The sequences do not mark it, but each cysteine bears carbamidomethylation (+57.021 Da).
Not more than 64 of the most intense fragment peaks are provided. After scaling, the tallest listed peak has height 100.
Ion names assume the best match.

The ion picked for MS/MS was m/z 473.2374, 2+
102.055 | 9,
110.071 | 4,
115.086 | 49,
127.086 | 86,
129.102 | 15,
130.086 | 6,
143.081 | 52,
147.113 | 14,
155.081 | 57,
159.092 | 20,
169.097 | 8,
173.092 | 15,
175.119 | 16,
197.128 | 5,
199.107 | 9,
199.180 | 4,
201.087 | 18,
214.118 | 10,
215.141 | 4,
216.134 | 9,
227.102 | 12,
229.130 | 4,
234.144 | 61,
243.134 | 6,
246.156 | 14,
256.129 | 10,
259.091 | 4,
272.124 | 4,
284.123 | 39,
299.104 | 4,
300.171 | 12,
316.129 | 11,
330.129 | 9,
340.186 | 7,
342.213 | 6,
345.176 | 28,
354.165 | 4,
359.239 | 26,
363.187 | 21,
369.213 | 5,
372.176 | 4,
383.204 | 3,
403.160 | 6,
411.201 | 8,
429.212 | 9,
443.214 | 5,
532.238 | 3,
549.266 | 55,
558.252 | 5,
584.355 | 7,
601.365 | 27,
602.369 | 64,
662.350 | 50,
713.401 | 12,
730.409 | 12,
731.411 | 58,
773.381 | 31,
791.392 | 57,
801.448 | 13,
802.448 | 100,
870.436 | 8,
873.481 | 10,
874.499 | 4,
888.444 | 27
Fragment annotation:
* 102.055 = imm E
* 127.086 = a2
* 129.102 = y1-H2O
* 130.086 = y1-NH3
* 147.113 = y1
* 155.081 = b2
* 159.092 = imm W
* 199.107 = int PE-CO
* 216.134 = y2-H2O
* 227.102 = int PE
* 234.144 = y2
* 243.134 = int EL
* 256.129 = a3
* 284.123 = b3
* 300.171 = int LW
* 316.129 = int WE
* 340.186 = int PEL
* 345.176 = y3-H2O
* 363.187 = y3
* 403.160 = int WES
* 411.201 = int ELW-H2O
* 429.212 = int ELW
* 532.238 = y4-NH3
* 549.266 = y4
* 558.252 = int ELWE
* 662.350 = y5
* 773.381 = y6-H2O
* 791.392 = y6
* 870.436 = y7-H2O
* 888.444 = y7
Candidate: GPELWESK
Confidence in the match: confident
Also possible: none close
Molecular formula: C43H64N10O14; Calculated mass: 944.4603 Da; Precursor mass error: -0.1 ppm; Order taken from the database: none

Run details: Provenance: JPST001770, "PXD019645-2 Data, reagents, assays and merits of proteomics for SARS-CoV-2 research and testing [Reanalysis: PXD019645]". Proteolysis: trypsin. These spectra were measured on Orbitrap Fusion Lumos.